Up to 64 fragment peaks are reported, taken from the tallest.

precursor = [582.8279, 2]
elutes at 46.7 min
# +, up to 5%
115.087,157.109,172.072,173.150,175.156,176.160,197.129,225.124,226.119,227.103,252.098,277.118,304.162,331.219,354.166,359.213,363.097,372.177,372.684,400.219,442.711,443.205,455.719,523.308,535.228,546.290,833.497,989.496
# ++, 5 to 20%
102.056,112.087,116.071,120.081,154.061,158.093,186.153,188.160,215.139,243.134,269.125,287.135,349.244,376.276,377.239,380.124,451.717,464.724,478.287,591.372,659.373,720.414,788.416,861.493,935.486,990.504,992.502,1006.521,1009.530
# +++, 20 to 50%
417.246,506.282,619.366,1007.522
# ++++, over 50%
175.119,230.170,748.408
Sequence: (+229.16)-FELEIER - toss-up, 50% or (+229.16)-FEIEIER - toss-up, 50%
These differ only by I and L, which have the same mass.
Neutral mass: 1163.641 Da
Ions assigned for the leading candidate: 102.056 -> imm(E), 112.087 -> imm(R-NH3), 120.081 -> imm(F), 157.109 -> y1-H2O, 158.093 -> y1-NH3, 175.119 -> y1, 215.139 -> internal EL-CO, 225.124 -> internal EL-H2O, 230.170 -> whole tag, 243.134 -> internal EL, 287.135 -> y2-NH3, 304.162 -> y2, 349.244 -> a1, 354.166 -> internal ELE-H2O, 372.177 -> internal ELE, 377.239 -> b1, 400.219 -> y3-NH3, 417.246 -> y3, 478.287 -> a2, 506.282 -> b2, 546.290 -> y4, 591.372 -> a3, 619.366 -> b3, 659.373 -> y5, 720.414 -> a4, 748.408 -> b4, 788.416 -> y6, 833.497 -> a5, 861.493 -> b5

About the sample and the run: Biological source: Mus musculus. Sample details: strain: C57BL/6 background; material: tibialis anterior muscle; health: mixed: healthy and Duchenne muscular dystrophy models; multiplexed genotypes: wild type, mdx, mdx52 (3 mice each); fraction: IEF fraction 33. Proteolysis was carried out with trypsin. Spectra from Q Exactive, fragmentation method HCD.